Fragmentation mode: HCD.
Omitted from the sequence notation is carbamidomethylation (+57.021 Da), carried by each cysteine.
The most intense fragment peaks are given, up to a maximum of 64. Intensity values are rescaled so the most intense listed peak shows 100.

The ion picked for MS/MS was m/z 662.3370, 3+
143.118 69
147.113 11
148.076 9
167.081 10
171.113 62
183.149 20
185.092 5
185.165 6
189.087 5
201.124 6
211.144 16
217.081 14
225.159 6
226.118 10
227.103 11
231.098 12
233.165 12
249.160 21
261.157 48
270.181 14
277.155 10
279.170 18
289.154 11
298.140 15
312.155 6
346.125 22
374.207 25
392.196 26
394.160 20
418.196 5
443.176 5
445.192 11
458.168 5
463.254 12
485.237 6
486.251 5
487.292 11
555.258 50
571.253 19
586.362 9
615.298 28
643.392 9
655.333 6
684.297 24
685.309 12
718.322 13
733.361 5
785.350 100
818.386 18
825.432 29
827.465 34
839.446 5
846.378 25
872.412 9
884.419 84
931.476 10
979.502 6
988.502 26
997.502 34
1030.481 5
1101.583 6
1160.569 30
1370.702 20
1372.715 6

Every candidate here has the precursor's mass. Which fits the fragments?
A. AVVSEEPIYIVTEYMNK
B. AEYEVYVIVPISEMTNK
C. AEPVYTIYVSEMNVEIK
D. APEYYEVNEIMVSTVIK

Option A. Matched b and y fragment ions: 17 for A, 2 for B, 2 for C and 2 for D.

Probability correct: 0.99
Identified fragments:
ion	m/z
a2	143.12
y1	147.11
b2	171.11
internal PI-CO	183.15
internal SE-CO	189.09
internal VT	201.12
internal PI	211.14
internal SE	217.08
internal EP	227.10
internal TE	231.10
internal IY-CO	249.16
y2	261.16
b3	270.18
internal IY	277.16
internal SEE	346.13
internal PIY	374.21
y3	392.20
internal TEY	394.16
internal SEEP	443.18
internal VSEE	445.19
b5	486.25
internal PIYI	487.29
y4	555.26
internal PIYIV	586.36
b6	615.30
y5	684.30
y6	785.35
b8	825.43
y7	884.42
b9	988.50
y8	997.50
b10	1101.58
y9	1160.57
y11	1370.70